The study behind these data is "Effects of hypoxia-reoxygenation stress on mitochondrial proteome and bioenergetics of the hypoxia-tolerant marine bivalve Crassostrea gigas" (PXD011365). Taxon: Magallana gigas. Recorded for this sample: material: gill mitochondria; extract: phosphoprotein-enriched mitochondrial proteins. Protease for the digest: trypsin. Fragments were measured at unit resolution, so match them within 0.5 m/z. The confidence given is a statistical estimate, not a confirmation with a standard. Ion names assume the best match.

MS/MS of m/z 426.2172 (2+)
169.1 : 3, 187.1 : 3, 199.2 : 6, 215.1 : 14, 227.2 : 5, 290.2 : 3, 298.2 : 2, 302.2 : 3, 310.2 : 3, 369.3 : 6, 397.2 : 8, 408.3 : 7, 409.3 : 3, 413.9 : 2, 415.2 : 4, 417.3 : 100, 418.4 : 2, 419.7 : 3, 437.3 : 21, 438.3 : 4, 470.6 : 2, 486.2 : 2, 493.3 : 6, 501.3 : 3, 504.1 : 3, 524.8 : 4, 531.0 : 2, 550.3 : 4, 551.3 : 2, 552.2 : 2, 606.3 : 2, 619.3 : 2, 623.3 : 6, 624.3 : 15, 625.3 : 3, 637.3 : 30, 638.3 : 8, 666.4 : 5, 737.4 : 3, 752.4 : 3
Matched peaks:
290.2 y2 +DR
437.3 y3 +F
550.3 y4 +L
637.3 y5 +S
752.4 y6 +D
215.1 b2 +VD
302.2 b3 +S
415.2 b4 +L
619.3 y5-H2O
397.2 b4-H2O
187.1 a2
417.3 prec-H2O^2
438.3 y3+i
551.3 y4+i
638.3 y5+i
Plausible peptides: {"VDSLFDR": "99%"}
Mods: none | Elemental formula: C37H58N10O13 | Share of listed intensity explained: 67% | Backbone bonds with an ion: 5 of 6